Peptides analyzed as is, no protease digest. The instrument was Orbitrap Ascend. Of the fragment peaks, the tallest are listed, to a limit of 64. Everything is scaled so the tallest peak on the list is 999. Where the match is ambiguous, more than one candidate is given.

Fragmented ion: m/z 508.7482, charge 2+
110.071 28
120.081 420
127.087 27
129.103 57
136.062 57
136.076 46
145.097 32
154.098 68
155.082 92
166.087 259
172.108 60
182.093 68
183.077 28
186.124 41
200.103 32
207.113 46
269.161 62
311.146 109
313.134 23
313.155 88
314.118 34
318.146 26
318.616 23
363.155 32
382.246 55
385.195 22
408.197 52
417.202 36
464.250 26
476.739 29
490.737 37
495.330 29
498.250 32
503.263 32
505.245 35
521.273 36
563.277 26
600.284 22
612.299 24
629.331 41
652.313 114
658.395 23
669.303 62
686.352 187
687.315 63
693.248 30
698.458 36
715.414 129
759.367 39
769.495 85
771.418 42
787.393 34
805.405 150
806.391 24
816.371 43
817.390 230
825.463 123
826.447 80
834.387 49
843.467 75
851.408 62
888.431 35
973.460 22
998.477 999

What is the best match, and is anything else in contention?
* QAMGKTSFF (confidence 0.99)

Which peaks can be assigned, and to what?
  120.081 Imm-F
  166.087 y1
  817.390 y7
  686.352 y6
  313.155 y2
  182.093 b2-H2O
  687.315 b7-NH3
  851.408 b8
  172.108 a2
  834.387 b8-NH3
  629.331 y5
  417.202 b8-H2O++
  888.431 y8
  314.118 b3-NH3
  200.103 b2
  498.250 b5-H2O
  183.077 b2-NH3
  464.250 int KTSF
  612.299 y5-NH3
  313.134 b3-H2O
  600.284 b6-NH3

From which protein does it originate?
Cytokine-like nuclear factor N-PAC (GLYR1, Q49A26), residues 418 to 426.

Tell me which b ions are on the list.
b2 and b8.

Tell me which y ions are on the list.
y1, y2, y5, y6, y7 and y8.

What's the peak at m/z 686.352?
The identity of the m/z 686.352 peak is y6: the last 6 residues (GKTSFF), charge 1+.